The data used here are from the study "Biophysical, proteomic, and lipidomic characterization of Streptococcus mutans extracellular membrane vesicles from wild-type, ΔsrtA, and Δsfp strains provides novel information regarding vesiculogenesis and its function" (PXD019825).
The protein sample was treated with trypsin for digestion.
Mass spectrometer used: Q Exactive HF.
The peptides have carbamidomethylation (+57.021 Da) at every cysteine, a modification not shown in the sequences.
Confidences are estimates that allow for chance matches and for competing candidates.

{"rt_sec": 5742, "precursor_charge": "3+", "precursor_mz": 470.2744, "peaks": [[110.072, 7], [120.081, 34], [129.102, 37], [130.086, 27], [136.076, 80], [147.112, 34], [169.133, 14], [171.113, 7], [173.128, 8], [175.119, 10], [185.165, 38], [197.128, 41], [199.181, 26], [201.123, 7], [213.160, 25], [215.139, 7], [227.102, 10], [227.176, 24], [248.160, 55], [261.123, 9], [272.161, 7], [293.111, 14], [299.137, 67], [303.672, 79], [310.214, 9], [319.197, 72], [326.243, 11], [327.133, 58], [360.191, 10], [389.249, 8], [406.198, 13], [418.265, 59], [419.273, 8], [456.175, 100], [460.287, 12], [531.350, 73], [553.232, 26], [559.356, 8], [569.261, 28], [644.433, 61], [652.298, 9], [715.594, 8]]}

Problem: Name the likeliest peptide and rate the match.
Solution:
1) YYEIPVILVATK, probability 0.99

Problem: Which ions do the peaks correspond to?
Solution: y1-H2O at 129.102, y1-NH3 at 130.086, Y immonium at 136.076, y1 at 147.112, int PV-CO at 169.133, int VA at 171.113, int VI-CO at 185.165, int PV at 197.128, int IL-CO at 199.181, y4-NH3^2 at 201.123, int VI at 213.160, int IL at 227.176, y2 at 248.160, int VAT at 272.161, int YE at 293.111, a2 at 299.137, int IPV at 310.214, y3 at 319.197, int VIL at 326.243, b2 at 327.133, int YEI at 406.198, y4 at 418.265, b3 at 456.175, y5 at 531.350, b4 at 569.261, y6 at 644.433

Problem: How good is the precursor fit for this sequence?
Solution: Theoretical m/z 470.2744; mass error 0.0 ppm.